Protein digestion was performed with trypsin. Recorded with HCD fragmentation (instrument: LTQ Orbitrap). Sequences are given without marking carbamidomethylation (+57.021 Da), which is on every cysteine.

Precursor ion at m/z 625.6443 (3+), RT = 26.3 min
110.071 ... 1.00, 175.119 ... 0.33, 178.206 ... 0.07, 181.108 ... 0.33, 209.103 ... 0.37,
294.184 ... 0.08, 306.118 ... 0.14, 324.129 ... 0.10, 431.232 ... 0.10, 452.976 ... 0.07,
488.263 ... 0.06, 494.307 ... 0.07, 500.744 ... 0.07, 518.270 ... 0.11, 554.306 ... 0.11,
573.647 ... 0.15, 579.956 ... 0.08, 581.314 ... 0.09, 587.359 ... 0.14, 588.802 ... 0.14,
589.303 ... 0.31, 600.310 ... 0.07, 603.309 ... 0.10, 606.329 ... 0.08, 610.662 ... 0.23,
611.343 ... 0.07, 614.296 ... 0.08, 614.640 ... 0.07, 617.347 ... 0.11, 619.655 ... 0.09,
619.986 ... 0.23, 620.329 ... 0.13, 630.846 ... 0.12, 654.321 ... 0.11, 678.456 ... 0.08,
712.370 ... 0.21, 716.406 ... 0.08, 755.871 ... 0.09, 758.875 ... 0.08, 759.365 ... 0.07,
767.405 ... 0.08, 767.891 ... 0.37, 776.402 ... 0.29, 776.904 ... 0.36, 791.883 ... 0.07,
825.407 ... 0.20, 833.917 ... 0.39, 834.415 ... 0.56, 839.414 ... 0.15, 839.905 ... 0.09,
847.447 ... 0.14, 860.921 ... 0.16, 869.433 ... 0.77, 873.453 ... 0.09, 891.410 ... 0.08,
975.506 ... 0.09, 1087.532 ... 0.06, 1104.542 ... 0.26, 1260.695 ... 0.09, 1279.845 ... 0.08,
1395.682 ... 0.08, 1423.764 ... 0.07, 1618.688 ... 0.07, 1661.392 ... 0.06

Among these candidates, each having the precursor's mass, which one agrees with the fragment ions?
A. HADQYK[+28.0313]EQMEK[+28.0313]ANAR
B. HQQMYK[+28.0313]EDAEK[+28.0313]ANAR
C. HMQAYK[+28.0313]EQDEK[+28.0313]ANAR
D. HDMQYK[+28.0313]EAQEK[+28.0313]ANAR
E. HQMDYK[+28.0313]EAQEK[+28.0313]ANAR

The answer is HADQYK[+28.0313]EQMEK[+28.0313]ANAR, option A. b and y ions matched in the spectrum: 17 for A, 6 for B, 6 for C, 6 for D and 6 for E.

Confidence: 90%
Interpreted peaks:
y1 +R: 175.119
y4 +ANA: 431.232
y5 +K[+28.0313]: 587.359
y5^2: 294.184
y6 +E: 716.406
y7 +M: 847.447
y8 +Q: 975.506
y8^2: 488.263
y9 +E: 1104.542
y10 +K[+28.0313]: 1260.695
y10^2: 630.846
y11^2 +Y: 712.370
y12^2 +Q: 776.402
y13^2 +D: 833.917
y14^2 +A: 869.433
y14^3: 579.956
b2 +HA: 209.103
b3 +D: 324.129
y9-NH3: 1087.532
y12-H2O^2: 767.405
y12-NH3^2: 767.891
y13-NH3^2: 825.407
y14-NH3^2: 860.921
b3-H2O: 306.118
a2: 181.108
imm. H: 110.071
y12^2 isotope: 776.904
y13^2 isotope: 834.415